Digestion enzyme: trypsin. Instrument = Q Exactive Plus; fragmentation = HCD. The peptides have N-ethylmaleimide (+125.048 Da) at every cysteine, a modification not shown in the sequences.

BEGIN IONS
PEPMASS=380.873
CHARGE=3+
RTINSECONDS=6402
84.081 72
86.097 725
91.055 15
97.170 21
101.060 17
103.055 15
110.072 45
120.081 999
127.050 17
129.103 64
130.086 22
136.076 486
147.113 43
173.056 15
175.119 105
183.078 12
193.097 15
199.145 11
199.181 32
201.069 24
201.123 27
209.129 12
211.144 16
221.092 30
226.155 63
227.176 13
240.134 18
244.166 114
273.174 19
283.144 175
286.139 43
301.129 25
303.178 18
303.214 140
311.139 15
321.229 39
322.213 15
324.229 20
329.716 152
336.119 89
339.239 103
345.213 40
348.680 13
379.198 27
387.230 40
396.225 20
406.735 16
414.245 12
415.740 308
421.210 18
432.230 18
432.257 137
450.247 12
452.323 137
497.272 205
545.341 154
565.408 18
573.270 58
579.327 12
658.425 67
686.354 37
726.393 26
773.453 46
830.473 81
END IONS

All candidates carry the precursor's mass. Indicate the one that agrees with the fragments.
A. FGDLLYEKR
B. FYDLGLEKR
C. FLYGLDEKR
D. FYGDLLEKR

FYGDLLEKR, option D. Match counts for b and y ions: 4 for A, 9 for B, 4 for C and 13 for D.

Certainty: 0.99
Ion assignments:
  84.08 Imm-K-NH3
  86.10 Imm-L/I
  120.08 Imm-F
  136.08 Imm-Y
  173.06 int(GD)
  175.12 y1
  193.10 int(YG-CO)
  199.18 int(LL-CO)
  221.09 int(YG)
  227.18 int(LL)
  273.17 y4(2+)
  283.14 a2
  286.14 int(GDL)
  303.21 y2
  311.14 b2
  329.72 y5(2+)
  336.12 int(YGD)
  387.23 y6(2+)
  406.74 y7-H2O(2+)
  414.25 y3-H2O
  415.74 y7(2+)
  432.26 y3
  497.27 y8(2+)
  545.34 y4
  658.43 y5
  773.45 y6
  830.47 y7